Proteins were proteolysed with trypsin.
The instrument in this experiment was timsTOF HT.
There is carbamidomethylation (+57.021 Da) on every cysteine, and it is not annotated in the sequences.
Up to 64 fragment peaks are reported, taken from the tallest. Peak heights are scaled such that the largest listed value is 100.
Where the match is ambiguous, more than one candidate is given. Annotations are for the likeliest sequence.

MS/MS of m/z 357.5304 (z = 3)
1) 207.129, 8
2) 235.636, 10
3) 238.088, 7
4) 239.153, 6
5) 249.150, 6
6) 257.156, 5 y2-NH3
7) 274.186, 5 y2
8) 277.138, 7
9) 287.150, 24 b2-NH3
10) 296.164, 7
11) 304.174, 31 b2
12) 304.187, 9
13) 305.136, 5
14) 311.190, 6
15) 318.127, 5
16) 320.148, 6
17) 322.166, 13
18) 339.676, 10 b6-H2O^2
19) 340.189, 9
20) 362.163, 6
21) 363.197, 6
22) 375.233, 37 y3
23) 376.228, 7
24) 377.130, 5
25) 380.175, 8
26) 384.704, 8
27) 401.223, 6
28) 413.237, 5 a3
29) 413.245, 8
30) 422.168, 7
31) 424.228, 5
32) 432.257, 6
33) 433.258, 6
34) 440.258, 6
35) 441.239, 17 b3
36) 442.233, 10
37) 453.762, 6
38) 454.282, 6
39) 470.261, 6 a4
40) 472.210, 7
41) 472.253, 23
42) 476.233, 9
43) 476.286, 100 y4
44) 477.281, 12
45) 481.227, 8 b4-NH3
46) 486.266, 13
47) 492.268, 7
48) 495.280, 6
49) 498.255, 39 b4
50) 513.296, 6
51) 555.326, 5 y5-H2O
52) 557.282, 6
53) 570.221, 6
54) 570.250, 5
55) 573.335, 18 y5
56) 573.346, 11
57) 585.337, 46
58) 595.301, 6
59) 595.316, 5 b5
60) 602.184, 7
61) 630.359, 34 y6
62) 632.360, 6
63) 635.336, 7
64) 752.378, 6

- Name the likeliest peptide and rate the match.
  1. FRHGPTTVR - 0.99

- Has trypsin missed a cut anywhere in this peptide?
  Count: 1. Location: after R2.

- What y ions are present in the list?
  y2, y3, y4, y5 and y6.